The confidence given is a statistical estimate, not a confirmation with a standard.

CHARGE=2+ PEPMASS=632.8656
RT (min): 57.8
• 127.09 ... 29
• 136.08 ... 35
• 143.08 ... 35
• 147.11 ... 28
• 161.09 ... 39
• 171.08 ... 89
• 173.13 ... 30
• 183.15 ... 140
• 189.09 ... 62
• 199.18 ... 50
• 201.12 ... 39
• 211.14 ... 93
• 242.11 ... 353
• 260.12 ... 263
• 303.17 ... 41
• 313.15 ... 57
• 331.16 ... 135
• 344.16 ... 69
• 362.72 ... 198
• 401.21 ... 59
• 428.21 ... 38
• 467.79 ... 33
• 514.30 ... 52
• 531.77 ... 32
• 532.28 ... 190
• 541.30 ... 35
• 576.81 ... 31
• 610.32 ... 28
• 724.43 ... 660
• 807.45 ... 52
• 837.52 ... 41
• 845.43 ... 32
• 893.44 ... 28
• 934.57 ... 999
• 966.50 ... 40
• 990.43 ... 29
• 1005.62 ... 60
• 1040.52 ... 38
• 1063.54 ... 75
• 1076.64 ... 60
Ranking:
1. STAAPIPILPER: very high
Modifications: none
Elemental formula: C57H97N15O17
Error: -1.6 ppm
Bond coverage: 7 of 11
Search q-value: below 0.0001
From protein: Mucin-4 (MUC4, Q99102)
Residues: 4303-4314
Organism: Homo sapiens
Measured neutral mass: 1263.717 Da
Peak identities: 934.57 [y8]; 724.43 [y6]; 242.11 [b3-H2O]; 260.12 [b3]; 362.72 [y6²⁺]; 183.15 [int PI-CO]; 331.16 [b4]; 211.14 [int PI]; 171.08 [b2-H2O]; 189.09 [b2]; 1076.64 [y10]; 1005.62 [y9]; 401.21 [y3]; 313.15 [b4-H2O]; 514.30 [y4]; 303.17 [a4]; 837.52 [y7]; 161.09 [a2]; 428.21 [b5]; 541.30 [b6]; 143.08 [int AA]; 467.79 [y8²⁺]

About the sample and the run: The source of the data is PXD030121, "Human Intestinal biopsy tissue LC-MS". Source species: Homo sapiens. Sample conditions: material: colon biopsy tissue; clinical group: severe ulcerative colitis; treatment: none (no infliximab history). Proteolysis was carried out with trypsin. Acquired on Orbitrap Exploris 480 with HCD.